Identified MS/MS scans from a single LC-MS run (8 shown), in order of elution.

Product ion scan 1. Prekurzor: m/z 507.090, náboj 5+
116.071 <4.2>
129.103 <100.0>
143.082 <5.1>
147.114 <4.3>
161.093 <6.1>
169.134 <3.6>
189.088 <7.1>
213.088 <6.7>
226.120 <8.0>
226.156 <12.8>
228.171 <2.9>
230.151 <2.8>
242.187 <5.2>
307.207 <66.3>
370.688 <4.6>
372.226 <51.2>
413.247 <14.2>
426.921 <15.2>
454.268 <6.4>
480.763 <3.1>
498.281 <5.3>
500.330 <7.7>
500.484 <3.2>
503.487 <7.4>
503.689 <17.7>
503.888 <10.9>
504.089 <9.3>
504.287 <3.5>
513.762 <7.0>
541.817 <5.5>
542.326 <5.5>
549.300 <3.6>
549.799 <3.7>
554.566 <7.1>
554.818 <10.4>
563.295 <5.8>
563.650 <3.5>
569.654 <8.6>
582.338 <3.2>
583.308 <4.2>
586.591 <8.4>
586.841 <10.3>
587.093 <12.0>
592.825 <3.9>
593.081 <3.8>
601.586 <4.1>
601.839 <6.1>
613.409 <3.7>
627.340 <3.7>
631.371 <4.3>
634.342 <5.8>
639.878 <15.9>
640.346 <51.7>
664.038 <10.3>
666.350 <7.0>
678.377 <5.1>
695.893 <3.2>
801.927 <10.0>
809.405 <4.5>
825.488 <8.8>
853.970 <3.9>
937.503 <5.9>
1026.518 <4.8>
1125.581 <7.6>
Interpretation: STKPKPEEEVKPVKEPDIKPQK
How sure: 90%
Interpreted peaks: 129.103 = y1-H2O, 307.207 = y5++, 640.346 = b17+++, 372.226 = y3, 503.689 = precursor-NH3^5, 639.878 = y11++, 426.921 = y11+++, 413.247 = y7++, 226.156 = int KP, 503.888 = precursor-NH3^5 isotope, 664.038 = y17+++, 504.089 = precursor-NH3^5 2nd isotope, 825.488 = y7, 569.654 = b15+++, 226.120 = int PQ, 1125.581 = b10, 503.487 = precursor-H2O^5, 189.088 = b2, 666.350 = int PVKEPD, 513.762 = b9++, 213.088 = int PD, 454.268 = int EVKP, 161.093 = a2, 937.503 = y8-NH3, 563.295 = b10++, 541.817 = y9++, 242.187 = int IK, 1026.518 = b9, 147.114 = y1, 853.970 = b15++, 613.409 = y5, 627.340 = b11++, 504.287 = precursor-NH3^5 3rd isotope, 228.171 = int VK, 230.151 = int TK

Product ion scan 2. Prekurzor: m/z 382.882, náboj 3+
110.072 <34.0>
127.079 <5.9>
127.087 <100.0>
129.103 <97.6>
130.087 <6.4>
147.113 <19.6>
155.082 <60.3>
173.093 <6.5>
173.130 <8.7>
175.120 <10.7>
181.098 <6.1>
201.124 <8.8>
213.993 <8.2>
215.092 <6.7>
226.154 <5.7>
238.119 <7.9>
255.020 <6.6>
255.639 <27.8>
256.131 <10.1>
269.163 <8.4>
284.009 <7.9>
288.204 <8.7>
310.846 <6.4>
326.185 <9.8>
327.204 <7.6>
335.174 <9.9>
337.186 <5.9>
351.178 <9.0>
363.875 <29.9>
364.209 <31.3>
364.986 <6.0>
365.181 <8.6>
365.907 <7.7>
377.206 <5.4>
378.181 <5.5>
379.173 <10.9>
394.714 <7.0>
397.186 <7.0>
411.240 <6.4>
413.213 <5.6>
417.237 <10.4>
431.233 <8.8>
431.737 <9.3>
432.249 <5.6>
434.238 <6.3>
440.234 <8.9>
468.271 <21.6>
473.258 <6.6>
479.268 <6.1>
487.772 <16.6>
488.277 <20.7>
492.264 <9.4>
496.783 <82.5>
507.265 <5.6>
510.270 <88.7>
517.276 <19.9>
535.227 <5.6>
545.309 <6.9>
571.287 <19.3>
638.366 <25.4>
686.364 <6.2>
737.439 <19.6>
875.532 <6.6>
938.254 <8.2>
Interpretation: GPGPTVKPSGHL
How sure: 99%
Interpreted peaks: 127.087 = a2, 510.270 = y5, 496.783 = y10++, 155.082 = b2, 110.072 = imm H, 364.209 = y11+++ isotope, 363.875 = y11+++, 255.639 = y5++, 638.366 = y6, 468.271 = y9++, 737.439 = y7, 379.173 = int PSGH, 256.131 = int GPT, 326.185 = y3, 492.264 = y5-H2O, 431.737 = b10-NH3++ isotope, 431.233 = b10-NH3++, 201.124 = int TV, 173.130 = int TV-CO, 269.163 = y2, 238.119 = int GPT-H2O, 545.309 = y11++, 226.154 = int KP, 413.213 = y4, 377.206 = precursor-NH3+++

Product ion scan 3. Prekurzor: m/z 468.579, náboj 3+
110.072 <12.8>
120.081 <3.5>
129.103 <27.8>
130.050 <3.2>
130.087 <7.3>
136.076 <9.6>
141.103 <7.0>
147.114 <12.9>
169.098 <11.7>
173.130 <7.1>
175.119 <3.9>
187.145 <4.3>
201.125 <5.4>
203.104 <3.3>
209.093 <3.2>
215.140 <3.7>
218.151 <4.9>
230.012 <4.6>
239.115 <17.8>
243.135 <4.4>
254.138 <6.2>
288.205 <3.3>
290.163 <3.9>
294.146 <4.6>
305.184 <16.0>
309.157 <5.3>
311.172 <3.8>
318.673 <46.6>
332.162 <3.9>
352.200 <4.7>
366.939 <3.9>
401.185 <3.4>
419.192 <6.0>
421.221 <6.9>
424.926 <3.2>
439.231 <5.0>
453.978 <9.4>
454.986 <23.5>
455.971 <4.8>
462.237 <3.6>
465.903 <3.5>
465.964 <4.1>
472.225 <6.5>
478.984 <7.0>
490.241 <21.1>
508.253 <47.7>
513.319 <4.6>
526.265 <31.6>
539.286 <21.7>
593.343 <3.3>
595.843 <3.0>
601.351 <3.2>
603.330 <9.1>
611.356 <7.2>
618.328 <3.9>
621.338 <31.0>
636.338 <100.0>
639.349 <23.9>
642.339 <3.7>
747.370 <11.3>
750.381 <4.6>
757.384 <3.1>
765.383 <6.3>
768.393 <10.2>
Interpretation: HTLSSLEPAYSAK
How sure: 99%
Interpreted peaks: 636.338 = y6, 508.253 = b5-H2O, 318.673 = y6++, 526.265 = b5, 621.338 = b6-H2O, 129.103 = y1-H2O, 639.349 = b6, 539.286 = y5, 239.115 = b2, 305.184 = y3, 147.114 = y1, 110.072 = imm H, 169.098 = int PA, 747.370 = y7-H2O, 768.393 = b7, 136.076 = imm Y, 130.087 = y1-NH3, 611.356 = a6, 141.103 = int PA-CO, 421.221 = b4-H2O, 765.383 = y7, 419.192 = int PAYS, 201.125 = y2-NH3, 439.231 = b4, 218.151 = y2, 352.200 = b3, 750.381 = b7-H2O, 243.135 = int LE, 187.145 = int TL-CO, 618.328 = y6-H2O, 332.162 = int PAY, 311.172 = b6-H2O++, 215.140 = int TL

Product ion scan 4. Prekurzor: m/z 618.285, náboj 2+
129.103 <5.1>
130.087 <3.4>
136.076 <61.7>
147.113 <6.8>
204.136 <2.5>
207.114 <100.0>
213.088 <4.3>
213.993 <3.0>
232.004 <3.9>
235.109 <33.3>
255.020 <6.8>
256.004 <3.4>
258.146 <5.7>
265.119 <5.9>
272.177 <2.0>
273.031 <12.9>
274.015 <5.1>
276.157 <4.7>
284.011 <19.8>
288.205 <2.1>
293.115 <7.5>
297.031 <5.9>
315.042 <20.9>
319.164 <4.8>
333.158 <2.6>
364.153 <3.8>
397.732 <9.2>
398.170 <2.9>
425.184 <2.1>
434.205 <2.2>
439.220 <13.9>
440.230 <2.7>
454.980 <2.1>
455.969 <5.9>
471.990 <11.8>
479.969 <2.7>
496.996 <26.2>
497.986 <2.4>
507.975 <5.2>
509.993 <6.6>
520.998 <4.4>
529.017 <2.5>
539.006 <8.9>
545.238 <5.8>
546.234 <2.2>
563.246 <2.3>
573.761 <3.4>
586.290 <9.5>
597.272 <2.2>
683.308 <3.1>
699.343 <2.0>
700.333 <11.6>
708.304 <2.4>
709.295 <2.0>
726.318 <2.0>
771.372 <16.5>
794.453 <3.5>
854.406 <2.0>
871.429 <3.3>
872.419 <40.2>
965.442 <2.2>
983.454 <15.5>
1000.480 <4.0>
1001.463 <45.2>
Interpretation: AYETANFYQ[+0.9840]K
How sure: 99%
Interpreted peaks: 207.114 = a2, 136.076 = imm Y, 1001.463 = y8, 872.419 = y7, 235.109 = b2, 771.372 = y6, 983.454 = y8-H2O, 439.220 = y3, 700.333 = y5, 586.290 = y4, 293.115 = int YE, 147.113 = y1, 265.119 = int YE-CO, 258.146 = y2-H2O, 129.103 = y1-H2O, 276.157 = y2, 364.153 = b3, 130.087 = y1-NH3, 573.761 = y9-H2O++, 683.308 = y5-NH3, 333.158 = int ANF, 434.205 = int TANF, 425.184 = int NFY, 854.406 = y7-H2O

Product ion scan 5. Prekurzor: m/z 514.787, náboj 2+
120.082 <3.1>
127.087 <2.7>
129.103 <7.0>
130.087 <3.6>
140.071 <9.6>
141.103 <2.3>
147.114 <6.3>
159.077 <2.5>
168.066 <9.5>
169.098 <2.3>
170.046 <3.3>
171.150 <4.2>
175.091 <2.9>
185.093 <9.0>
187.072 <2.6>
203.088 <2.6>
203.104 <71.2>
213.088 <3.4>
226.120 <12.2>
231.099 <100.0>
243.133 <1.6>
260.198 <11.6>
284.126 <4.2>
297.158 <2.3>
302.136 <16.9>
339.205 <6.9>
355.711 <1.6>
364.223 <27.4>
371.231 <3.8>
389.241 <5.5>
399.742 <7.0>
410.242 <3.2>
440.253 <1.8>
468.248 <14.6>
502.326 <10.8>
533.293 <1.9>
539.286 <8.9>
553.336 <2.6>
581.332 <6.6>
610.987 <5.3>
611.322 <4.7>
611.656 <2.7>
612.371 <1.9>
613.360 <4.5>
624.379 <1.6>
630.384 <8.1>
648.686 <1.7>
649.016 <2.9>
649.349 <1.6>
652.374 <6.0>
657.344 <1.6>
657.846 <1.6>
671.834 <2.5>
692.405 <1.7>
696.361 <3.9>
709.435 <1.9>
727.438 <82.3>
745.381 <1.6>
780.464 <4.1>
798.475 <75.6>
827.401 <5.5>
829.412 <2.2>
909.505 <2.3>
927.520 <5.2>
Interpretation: TEAPQLELK
How sure: 99%
Interpreted peaks: 231.099 = b2, 727.438 = y6, 798.475 = y7, 203.104 = a2, 364.223 = y6++, 302.136 = b3, 468.248 = int PQLE, 226.120 = int PQ, 260.198 = y2, 502.326 = y4, 630.384 = y5, 129.103 = y1-H2O, 399.742 = y7++, 339.205 = int PQL, 581.332 = int PQLEL, 147.114 = y1, 389.241 = y3, 927.520 = y8, 613.360 = y5-NH3, 284.126 = b3-H2O, 780.464 = y7-H2O, 371.231 = y3-H2O, 130.087 = y1-NH3, 213.088 = b2-H2O, 410.242 = int APQL, 297.158 = int APQ, 169.098 = int AP, 141.103 = int AP-CO, 909.505 = y8-H2O, 612.371 = y5-H2O, 355.711 = y6-NH3++, 243.133 = int LE

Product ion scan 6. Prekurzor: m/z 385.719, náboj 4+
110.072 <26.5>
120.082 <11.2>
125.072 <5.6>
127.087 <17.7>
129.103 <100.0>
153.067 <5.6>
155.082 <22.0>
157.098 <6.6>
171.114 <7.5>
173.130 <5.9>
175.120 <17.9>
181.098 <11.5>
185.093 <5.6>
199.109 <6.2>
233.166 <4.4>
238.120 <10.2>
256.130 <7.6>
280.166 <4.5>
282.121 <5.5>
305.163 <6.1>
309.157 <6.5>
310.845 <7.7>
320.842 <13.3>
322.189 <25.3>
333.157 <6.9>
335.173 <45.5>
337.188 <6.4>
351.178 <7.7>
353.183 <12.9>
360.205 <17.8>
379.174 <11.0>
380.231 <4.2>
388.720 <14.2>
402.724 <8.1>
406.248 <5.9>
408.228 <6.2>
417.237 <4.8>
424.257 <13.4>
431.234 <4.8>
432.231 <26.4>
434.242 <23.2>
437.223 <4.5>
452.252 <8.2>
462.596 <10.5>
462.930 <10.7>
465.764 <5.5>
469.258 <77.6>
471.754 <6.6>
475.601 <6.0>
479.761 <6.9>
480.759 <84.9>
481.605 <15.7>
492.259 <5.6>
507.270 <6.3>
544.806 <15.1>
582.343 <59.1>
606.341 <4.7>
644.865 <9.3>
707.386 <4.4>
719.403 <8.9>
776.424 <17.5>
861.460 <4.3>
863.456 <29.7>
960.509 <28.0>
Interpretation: PGPTVKPSGHLFFR
How sure: 99%
Interpreted peaks: 480.759 = y8++, 469.258 = y3, 582.343 = y4, 335.173 = b4-H2O, 863.456 = y7, 960.509 = y8, 110.072 = imm H, 432.231 = y7++, 322.189 = y2, 434.242 = b5-H2O, 155.082 = b2, 175.120 = y1, 360.205 = y5++, 127.087 = a2, 776.424 = y6, 481.605 = y13+++, 544.806 = y9++, 388.720 = y6++, 424.257 = a5, 320.842 = y8+++, 353.183 = b4, 181.098 = int PT-H2O, 120.082 = imm F, 379.174 = int PSGH, 462.930 = y12+++ isotope, 462.596 = y12+++, 238.120 = int GPT-H2O, 644.865 = y11++, 719.403 = y5, 452.252 = b5, 256.130 = int GPT, 171.114 = int PT-CO, 479.761 = b10++, 471.754 = y8-H2O++, 157.098 = int PS-CO, 408.228 = int LFF, 199.109 = int PT, 305.163 = y2-NH3, 185.093 = int PS, 492.259 = int PSGHL, 282.121 = int SGH

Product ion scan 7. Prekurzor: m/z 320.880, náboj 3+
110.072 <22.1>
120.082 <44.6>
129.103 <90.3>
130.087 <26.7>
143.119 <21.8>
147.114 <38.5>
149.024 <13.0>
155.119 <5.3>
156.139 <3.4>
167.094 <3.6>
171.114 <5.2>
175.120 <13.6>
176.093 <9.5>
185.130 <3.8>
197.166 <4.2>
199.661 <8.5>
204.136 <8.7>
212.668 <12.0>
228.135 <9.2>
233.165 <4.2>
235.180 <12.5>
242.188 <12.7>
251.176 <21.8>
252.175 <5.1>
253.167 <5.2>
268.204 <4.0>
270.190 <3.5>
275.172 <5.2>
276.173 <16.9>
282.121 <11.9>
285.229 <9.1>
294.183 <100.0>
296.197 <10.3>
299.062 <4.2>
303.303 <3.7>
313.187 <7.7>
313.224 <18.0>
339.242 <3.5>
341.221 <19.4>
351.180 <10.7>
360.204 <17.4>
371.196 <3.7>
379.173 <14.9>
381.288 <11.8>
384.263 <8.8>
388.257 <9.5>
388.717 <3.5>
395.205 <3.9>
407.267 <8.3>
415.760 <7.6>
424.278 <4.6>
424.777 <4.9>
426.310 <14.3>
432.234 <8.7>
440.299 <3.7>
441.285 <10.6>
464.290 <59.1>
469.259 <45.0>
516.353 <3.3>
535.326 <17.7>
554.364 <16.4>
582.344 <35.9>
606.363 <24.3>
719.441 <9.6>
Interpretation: LKIAAGIFK
How sure: 99%
Interpreted peaks: 294.183 = y2, 129.103 = y1-H2O, 464.290 = y4, 120.082 = imm F, 147.114 = y1, 130.087 = y1-NH3, 606.363 = y6, 143.119 = int GI-CO, 313.224 = int KIA, 535.326 = y5, 276.173 = y2-H2O, 554.364 = b6, 426.310 = b4, 242.188 = b2, 384.263 = int KIAA, 204.136 = y3++, 407.267 = y3, 313.187 = int IAAG, 415.760 = y8-NH3++, 171.114 = int GI, 424.777 = y8++ isotope, 424.278 = y8++, 185.130 = int IA

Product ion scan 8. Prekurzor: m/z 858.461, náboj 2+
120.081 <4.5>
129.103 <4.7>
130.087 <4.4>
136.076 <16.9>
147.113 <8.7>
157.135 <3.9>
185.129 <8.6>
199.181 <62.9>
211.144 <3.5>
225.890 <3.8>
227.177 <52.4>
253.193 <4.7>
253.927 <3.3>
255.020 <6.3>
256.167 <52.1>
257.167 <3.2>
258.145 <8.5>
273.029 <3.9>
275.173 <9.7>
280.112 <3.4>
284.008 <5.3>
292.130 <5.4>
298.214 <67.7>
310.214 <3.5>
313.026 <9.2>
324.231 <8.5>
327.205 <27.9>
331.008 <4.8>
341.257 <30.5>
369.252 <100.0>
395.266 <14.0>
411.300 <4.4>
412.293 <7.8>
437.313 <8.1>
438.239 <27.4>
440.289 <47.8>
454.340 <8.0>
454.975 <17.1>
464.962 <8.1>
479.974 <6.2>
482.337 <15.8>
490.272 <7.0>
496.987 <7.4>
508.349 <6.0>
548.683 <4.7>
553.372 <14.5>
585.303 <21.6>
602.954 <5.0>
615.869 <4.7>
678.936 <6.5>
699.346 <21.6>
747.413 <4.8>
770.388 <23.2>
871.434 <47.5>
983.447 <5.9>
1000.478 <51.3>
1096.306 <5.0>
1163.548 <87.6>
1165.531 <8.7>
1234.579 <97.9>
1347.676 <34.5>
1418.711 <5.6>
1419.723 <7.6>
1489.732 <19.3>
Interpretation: LIAALAYETANFYQK
How sure: 99%
Interpreted peaks: 369.252 = b4, 1234.579 = y10, 1163.548 = y9, 298.214 = b3, 199.181 = a2, 227.177 = b2, 256.167 = int IAA, 1000.478 = y8, 871.434 = y7, 1347.676 = y11, 341.257 = a4, 327.205 = int AALA, 438.239 = y3, 770.388 = y6, 585.303 = y4, 699.346 = y5, 1489.732 = y13, 136.076 = imm Y, 482.337 = b5, 553.372 = b6, 275.173 = y2, 147.113 = y1, 185.129 = int IA, 258.145 = y2-NH3, 454.340 = a5, 1419.723 = y12 isotope, 983.447 = y8-NH3, 1418.711 = y12, 292.130 = int YQ, 129.103 = y1-H2O, 120.081 = imm F, 130.087 = y1-NH3, 157.135 = int IA-CO

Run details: Biological source: Homo sapiens. Fragmentation technique: HCD.